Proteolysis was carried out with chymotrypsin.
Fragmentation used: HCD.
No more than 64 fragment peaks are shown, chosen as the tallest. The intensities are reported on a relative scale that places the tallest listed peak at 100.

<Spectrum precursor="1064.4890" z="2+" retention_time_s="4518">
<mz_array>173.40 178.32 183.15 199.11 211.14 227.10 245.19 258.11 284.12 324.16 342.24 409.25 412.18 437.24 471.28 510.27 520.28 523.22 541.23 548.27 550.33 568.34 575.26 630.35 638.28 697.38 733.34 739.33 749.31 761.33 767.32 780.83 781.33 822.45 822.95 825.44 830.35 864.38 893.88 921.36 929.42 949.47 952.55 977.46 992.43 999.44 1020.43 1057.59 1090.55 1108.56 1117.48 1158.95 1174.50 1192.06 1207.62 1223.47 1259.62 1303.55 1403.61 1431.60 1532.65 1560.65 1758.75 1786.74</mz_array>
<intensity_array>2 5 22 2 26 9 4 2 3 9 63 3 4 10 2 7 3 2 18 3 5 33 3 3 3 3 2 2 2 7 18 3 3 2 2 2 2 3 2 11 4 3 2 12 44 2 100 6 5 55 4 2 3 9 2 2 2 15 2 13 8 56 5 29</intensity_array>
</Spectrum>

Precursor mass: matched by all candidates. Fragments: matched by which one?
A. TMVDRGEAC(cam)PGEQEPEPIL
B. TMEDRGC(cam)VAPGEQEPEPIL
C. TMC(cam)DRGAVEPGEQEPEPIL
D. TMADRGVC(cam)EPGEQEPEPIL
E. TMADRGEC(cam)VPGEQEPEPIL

TMADRGEC(cam)VPGEQEPEPIL, listed as E.

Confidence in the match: 99%
Matched peaks:
y2: 245.19
y3: 342.24
y4: 471.28
y5: 568.34
y6: 697.38
y7: 825.44
y10: 1108.56
y11: 1207.62
b5: 575.26
b7: 761.33
b8: 921.36
b9: 1020.43
b10: 1117.48
b11: 1174.50
b12: 1303.55
b13: 1431.60
b14: 1560.65
b14++: 780.83
b16: 1786.74
b16++: 893.88
y5-H2O: 550.33
y10-H2O: 1090.55
a9: 992.43
a13: 1403.61
a14: 1532.65
a16: 1758.75
int PI-CO: 183.15
int EP-CO: 199.11
int PI: 211.14
int EP: 227.10
int EQ: 258.11
int PGE: 284.12
int PEP: 324.16
int PGEQ: 412.18
int PEPI: 437.24
int PGEQE: 541.23
int PGEQEP: 638.28
b14++ iso1: 781.33